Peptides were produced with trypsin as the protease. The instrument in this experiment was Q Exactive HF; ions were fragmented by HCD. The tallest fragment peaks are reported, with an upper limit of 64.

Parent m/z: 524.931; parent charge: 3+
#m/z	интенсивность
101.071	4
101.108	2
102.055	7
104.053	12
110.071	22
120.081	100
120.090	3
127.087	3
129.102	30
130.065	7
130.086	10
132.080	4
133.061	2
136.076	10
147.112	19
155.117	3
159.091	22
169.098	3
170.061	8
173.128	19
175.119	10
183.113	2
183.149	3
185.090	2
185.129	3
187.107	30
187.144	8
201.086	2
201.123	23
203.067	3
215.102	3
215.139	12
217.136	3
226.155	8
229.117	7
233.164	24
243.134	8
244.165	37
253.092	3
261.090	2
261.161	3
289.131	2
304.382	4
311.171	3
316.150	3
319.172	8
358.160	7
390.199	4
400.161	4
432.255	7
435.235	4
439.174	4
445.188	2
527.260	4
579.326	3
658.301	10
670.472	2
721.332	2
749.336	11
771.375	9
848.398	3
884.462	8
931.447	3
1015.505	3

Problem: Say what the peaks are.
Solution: y1+ = 147.11, y3+ = 390.20, y4+ = 527.26, y5+ = 658.30, y6+ = 771.38, y7+ = 884.46, y8+ = 1015.51, b2+ = 201.12, b3+ = 316.15, y1-H2O+ = 129.10, y1-NH3+ = 130.09, b2-H2O+ = 183.11, a2+ = 173.13, internal-DLE = 358.16, immonium K = 101.11, immonium E = 102.06, immonium M = 104.05, immonium H = 110.07

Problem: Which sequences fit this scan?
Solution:
  LSDLEMLLMHNEK (99%)

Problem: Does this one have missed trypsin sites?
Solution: Missed sites: 0.

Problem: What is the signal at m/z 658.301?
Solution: The identity of the m/z 658.301 peak is y5+: the last 5 residues (MHNEK), charge 1+.

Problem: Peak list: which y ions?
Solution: y1, y3, y4, y5, y6, y7 and y8.

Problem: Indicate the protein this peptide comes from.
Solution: 60S ribosomal protein L17 (PCOR1329_LOCUS51397, A0ABN9UT22, Prorocentrum cordatum), residues 320 to 332; it is shared, with other genes numbering 4.